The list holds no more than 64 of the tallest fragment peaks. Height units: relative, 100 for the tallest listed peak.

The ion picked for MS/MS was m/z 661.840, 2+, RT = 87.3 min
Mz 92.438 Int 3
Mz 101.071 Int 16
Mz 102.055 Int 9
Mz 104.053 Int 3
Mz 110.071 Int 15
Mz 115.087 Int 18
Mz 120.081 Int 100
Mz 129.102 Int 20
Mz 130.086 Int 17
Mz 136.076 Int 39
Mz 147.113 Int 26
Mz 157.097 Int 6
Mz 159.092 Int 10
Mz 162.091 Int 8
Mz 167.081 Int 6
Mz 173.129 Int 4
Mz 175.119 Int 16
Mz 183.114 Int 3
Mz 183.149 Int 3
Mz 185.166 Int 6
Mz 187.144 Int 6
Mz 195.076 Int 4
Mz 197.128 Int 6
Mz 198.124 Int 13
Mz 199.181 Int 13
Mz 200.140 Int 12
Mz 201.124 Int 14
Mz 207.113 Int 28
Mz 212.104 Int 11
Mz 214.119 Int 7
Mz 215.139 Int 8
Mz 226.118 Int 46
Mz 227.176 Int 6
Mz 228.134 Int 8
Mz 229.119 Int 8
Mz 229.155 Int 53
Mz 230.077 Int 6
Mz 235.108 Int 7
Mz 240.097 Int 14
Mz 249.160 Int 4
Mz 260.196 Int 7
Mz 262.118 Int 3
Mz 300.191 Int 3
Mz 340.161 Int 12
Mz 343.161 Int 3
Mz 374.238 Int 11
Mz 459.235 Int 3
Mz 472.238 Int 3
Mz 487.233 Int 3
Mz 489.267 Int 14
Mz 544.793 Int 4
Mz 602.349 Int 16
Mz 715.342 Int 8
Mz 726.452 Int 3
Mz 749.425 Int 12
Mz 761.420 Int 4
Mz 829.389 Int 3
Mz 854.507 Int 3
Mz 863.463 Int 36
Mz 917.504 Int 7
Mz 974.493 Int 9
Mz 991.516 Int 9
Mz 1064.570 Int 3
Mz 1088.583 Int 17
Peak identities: 147.11 = y1 +K, 260.20 = y2 +I, 374.24 = y3 +N, 489.27 = y4 +D, 602.35 = y5 +I, 749.43 = y6 +F, 863.46 = y7 +N, 991.52 = y8 +Q, 1088.58 = y9 +P, 544.79 = y9 2+, 235.11 = b2 +FS, 129.10 = y1-H2O, 130.09 = y1-NH3, 472.24 = y4-NH3, 974.49 = y8-NH3, 207.11 = a2, 340.16 = internal-PQN, 343.16 = internal-IDN, 487.23 = internal-PQNF, 715.34 = internal-PQNFID, 101.07 = imm Q, 120.08 = imm F
Top candidate: FSPQNFIDNIK
Match confidence: 99%
Not ruled out: none close
PTMs: none
Chemical formula: C61H91N15O18
Backbone bonds with an ion: 9 of 10
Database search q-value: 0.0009
Source protein: Phospholipase B1, membrane-associated (Plb1, Q3TTY0)
Position in protein: 529-539
Residues whose order the peaks leave open: F1-S2

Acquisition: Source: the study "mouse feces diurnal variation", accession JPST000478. Material from Mus musculus was analysed. Sample conditions: material: feces. Cleaved with trypsin. The peptides were measured on Q Exactive.